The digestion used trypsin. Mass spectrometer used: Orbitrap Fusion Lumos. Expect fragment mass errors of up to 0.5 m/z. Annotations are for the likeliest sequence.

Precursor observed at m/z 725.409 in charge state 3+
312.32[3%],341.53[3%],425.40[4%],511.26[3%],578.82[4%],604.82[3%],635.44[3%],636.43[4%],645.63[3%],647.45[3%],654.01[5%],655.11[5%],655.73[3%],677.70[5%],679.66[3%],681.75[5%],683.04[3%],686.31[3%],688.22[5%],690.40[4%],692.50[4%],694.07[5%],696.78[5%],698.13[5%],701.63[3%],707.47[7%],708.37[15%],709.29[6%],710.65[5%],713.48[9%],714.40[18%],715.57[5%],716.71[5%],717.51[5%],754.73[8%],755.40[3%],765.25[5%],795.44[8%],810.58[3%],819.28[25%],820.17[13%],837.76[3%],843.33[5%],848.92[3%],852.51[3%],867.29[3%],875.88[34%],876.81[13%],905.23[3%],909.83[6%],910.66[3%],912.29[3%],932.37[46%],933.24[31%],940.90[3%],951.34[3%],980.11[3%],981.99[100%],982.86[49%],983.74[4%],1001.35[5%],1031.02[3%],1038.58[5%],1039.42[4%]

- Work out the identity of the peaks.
  - 312.32: b3
- 425.40: b4
- 819.28: y14 2+
- 875.88: y15 2+
- 932.37: y16 2+
- 981.99: y17 2+

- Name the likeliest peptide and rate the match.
  VLVLLEDLAIESTHSLFFK (prob. 99%)

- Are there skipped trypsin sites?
  No missed sites.

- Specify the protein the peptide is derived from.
  Dolichyl-diphosphooligosaccharide--protein glycosyltransferase 48 kDa subunit (SELMODRAFT_114688, D8SE02), residues 32 to 50; number of other genes with the same peptide: 1.